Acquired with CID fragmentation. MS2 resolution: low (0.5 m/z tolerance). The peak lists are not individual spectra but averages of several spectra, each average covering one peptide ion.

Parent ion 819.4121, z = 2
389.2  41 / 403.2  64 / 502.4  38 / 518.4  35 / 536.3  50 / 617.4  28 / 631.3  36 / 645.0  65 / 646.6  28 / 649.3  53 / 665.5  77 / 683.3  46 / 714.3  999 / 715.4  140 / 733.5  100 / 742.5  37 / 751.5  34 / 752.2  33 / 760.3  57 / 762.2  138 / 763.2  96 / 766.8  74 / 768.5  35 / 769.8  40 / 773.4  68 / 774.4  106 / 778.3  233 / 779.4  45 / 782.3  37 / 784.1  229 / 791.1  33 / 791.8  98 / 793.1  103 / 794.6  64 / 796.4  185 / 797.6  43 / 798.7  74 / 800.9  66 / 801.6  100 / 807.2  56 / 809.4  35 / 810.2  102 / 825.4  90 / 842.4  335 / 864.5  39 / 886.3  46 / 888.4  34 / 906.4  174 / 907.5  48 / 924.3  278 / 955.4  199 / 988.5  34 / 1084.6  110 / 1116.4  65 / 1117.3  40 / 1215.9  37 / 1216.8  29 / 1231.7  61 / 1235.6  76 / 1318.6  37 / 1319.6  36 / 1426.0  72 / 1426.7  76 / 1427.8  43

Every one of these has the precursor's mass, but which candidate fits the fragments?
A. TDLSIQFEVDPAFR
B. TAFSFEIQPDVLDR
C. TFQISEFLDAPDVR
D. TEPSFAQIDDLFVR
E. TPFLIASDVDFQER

Candidate B, TAFSFEIQPDVLDR. Count of matched b and y ions: 1 for A, 15 for B, 3 for C, 2 for D and 3 for E.

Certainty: high, 99%
Peak annotations:
y3 403.2
y4 502.4
y5 617.4
y6 714.3
y7 842.4
y8 955.4
y9 1084.6
y10 1231.7
y11 1318.6
y12^2 733.5
b6 683.3
b7 796.4
b8 924.3
b11 1235.6
y7-NH3 825.4
b4-H2O 389.2
b5-H2O 536.3
b7-H2O 778.3
b8-H2O 906.4
prec-H2O^2 810.2
y6 13C 715.4
b7-H2O 13C 779.4
b7 13C 797.6
y11 13C 1319.6